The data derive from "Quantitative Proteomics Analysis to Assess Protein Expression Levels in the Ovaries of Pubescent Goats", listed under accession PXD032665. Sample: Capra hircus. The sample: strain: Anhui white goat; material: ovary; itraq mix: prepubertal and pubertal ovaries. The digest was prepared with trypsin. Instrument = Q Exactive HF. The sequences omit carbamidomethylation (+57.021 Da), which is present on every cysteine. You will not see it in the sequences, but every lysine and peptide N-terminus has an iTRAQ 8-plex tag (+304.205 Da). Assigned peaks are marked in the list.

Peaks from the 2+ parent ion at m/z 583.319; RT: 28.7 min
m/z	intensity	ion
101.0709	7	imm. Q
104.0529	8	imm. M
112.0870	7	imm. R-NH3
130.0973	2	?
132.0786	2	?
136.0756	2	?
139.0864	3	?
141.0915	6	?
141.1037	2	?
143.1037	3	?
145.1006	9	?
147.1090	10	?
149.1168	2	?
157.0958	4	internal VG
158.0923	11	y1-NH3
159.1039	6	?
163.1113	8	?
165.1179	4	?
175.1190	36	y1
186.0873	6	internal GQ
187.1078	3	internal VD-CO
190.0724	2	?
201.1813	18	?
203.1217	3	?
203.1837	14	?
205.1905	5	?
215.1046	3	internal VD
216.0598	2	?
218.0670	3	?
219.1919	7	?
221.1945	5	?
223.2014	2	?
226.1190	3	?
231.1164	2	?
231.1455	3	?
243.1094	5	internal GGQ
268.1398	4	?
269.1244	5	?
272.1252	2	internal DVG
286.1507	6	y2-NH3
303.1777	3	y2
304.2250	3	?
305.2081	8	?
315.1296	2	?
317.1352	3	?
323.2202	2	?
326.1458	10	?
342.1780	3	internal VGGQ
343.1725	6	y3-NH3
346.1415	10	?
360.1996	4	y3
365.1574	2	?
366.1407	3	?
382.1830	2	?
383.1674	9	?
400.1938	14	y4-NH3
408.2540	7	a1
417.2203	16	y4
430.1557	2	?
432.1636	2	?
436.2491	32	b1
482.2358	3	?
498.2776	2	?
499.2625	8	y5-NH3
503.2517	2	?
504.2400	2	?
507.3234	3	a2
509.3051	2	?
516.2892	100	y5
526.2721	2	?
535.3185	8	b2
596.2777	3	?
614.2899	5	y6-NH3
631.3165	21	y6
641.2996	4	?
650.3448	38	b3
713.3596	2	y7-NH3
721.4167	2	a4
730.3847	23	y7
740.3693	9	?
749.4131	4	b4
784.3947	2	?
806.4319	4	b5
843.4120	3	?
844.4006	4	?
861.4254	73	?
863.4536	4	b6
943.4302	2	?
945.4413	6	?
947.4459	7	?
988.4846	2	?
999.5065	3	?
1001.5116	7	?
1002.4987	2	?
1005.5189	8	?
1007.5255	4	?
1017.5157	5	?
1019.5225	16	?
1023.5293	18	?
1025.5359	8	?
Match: MVDVGGQR
Est. probability: 0.99
Next best: none in contention
Modified residues: only the fixed ones
Formula: C41[13C]7H84N15[15N]O15S
Calculated mass: 1164.6228 Da
Explained intensity: 51%
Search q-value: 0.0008
Order not fixed by the main ion series: none